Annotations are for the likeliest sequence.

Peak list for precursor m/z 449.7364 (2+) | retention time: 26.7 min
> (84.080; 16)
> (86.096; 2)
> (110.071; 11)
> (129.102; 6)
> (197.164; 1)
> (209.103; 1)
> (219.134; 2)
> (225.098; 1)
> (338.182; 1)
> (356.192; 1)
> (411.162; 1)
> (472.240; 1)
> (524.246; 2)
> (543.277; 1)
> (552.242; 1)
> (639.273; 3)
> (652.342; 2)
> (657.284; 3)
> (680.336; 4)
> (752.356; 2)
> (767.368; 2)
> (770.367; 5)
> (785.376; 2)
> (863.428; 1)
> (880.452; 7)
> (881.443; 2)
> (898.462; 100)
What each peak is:
| m/z | ion |
|---|---|
| 219.134 | y2 +SL |
| 356.192 | y3 +H |
| 657.284 | y6 +DDA |
| 770.367 | y7 +L |
| 472.240 | b4 |
| 543.277 | b5 +A |
| 680.336 | b6 +H |
| 767.368 | b7 +S |
| 338.182 | y3-H2O |
| 524.246 | y5-H2O |
| 639.273 | y6-H2O |
| 752.356 | y7-H2O |
| 652.342 | a6 |
| 898.462 | parent |
| 411.162 | DAHS internal |
| 84.080 | immonium K-NH3 |
| 86.096 | immonium L/I |
| 110.071 | immonium H |
Assignment: KLDDAHSL - secure
Calculated monoisotopic mass: 897.4556 Da | Matched intensity: 87% | Cleavages seen: 6 of 7 | Protein match: Zinc finger CCCH domain-containing protein 13 (ZC3H13, Q5T200) | Protein positions: 1446-1453 | Organism: Homo sapiens | Precursor neutral mass: 897.458 Da

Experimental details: Source species: Homo sapiens. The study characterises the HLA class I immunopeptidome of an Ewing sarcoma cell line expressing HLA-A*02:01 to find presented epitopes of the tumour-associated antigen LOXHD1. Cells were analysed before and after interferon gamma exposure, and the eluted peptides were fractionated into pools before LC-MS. Sample details: run type: fraction series; strain: SK-N-MC expressing HLA-A*02:01; material: cells; health: Ewing sarcoma; treatment: untreated; extract: HLA class I peptides (bb7.2 immunoprecipitation); fraction: 2. The experiment did not involve protease digestion of the sample. The experiment used Orbitrap Fusion as its mass spectrometer.